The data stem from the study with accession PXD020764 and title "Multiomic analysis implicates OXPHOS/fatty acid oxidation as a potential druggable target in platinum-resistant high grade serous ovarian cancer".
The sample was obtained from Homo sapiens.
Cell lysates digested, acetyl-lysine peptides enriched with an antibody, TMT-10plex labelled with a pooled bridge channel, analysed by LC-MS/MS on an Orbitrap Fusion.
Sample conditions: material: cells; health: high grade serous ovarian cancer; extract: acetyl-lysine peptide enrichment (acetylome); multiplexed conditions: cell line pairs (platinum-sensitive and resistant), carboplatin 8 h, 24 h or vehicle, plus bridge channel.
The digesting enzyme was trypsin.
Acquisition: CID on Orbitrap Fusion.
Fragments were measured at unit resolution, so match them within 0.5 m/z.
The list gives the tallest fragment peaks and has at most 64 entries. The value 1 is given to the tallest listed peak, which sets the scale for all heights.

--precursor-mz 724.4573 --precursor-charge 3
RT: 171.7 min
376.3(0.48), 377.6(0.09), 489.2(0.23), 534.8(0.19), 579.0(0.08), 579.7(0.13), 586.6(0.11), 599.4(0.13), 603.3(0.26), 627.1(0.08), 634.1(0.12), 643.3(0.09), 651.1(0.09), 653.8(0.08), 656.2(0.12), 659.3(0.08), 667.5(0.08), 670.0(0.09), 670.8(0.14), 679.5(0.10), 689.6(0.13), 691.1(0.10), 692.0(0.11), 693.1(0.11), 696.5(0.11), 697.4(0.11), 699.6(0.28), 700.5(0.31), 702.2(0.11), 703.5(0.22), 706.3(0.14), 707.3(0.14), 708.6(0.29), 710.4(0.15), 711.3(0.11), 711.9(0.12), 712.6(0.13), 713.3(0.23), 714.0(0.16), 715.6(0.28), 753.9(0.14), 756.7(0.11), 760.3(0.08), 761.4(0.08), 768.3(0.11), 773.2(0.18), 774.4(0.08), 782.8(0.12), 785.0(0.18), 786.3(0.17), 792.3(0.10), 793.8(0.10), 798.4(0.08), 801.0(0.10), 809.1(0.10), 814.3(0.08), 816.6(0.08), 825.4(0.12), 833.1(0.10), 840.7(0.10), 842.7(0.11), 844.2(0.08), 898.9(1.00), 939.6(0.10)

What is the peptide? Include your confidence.
#1 (tmt)-LVTLPVSFAQLK(ac)NLK(tmt): 99%

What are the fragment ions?
  376.3 y1
  489.2 y2
  603.3 y3
  643.3 b10^2+
  656.2 b4
  773.2 y4
  774.4 y4 isotope
  785.0 b12^2+
  898.9 b14^2+
  939.6 b7

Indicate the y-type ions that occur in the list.
y1, y2, y3 and y4.

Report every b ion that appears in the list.
b4, b7, b10, b12 and b14.

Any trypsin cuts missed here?
No.

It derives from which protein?
Leucine-rich repeat-containing protein 59 (LRRC59, Q96AG4), residues 97 to 111.